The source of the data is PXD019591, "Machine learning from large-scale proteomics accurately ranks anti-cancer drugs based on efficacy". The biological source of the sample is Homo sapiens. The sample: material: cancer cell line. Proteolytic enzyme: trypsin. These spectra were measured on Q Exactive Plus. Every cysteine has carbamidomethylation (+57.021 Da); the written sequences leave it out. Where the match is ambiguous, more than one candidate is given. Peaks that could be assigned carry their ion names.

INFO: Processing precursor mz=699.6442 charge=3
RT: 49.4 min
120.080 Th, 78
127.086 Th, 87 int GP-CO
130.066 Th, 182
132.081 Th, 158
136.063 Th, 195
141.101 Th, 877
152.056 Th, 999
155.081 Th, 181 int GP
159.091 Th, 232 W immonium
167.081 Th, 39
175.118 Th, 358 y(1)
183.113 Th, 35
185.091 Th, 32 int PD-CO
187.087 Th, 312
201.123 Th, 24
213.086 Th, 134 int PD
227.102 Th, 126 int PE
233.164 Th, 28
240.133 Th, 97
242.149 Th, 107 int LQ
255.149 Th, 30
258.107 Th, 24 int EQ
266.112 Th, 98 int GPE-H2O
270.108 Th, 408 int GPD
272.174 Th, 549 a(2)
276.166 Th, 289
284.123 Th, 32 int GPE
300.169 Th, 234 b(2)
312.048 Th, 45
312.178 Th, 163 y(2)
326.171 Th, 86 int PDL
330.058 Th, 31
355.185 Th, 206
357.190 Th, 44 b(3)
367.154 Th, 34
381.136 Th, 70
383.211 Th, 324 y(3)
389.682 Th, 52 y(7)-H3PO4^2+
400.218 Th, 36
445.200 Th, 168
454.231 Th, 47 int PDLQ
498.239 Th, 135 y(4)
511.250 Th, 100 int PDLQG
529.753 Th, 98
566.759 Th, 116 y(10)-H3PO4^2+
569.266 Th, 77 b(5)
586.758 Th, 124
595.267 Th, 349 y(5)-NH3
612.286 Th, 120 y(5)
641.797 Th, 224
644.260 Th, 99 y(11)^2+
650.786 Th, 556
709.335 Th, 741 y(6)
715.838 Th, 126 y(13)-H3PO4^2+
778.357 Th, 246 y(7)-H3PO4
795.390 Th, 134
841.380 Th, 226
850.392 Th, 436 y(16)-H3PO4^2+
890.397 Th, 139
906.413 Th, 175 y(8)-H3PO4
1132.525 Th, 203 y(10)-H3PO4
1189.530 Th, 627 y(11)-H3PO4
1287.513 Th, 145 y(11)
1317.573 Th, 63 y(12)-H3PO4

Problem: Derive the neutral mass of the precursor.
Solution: The m/z less the proton mass (1.00728), all multiplied by 3, is 2095.911 Da.

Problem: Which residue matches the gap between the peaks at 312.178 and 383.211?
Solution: The two peaks differ by 71.033; this matches alanine (A), residue mass 71.037.

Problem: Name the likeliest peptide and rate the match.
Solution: LWGPDLQGPEQS(ph)PNDAHR (prob. 99%)

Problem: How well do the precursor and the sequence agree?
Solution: Expected m/z 699.6444; deviation -0.2 ppm.

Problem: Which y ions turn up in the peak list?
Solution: y1, y2, y3, y4, y5, y6 and y11.